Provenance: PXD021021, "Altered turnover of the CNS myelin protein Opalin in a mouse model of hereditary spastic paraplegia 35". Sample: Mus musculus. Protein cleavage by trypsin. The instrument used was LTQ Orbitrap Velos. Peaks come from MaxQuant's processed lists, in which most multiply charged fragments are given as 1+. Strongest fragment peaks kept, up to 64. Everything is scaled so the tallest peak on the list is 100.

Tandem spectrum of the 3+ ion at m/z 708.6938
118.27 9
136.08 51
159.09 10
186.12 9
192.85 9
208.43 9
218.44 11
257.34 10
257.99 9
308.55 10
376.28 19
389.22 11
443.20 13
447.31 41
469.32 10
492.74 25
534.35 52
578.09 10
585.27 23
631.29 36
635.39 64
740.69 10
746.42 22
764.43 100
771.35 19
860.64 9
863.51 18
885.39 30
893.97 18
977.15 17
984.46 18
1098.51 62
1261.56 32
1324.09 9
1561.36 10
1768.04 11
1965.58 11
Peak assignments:
* 376.28 = y1
* 447.31 = y2
* 534.35 = y3
* 635.39 = y4
* 764.43 = y5
* 863.51 = y6
* 585.27 = b5
* 771.35 = b6
* 885.39 = b7
* 443.20 = b7^2+
* 984.46 = b8
* 492.74 = b8^2+
* 1098.51 = b9
* 1261.56 = b10
* 631.29 = b10^2+
* 746.42 = y5-H2O
* 136.08 = Y immonium
* 159.09 = W immonium
Peptide: NRADQWNVNYVETSAK[TMT6plex] [confident, 99%]
Modified residues: a TMT 6/10/11-plex tag on K16 | Monoisotopic mass: 2123.0599 Da | Error: -0.1 ppm | Share of listed intensity explained: 76% | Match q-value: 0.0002 | Protein match: Ras-related protein Ral-A (Rala, P63321) | Taxon: Mus musculus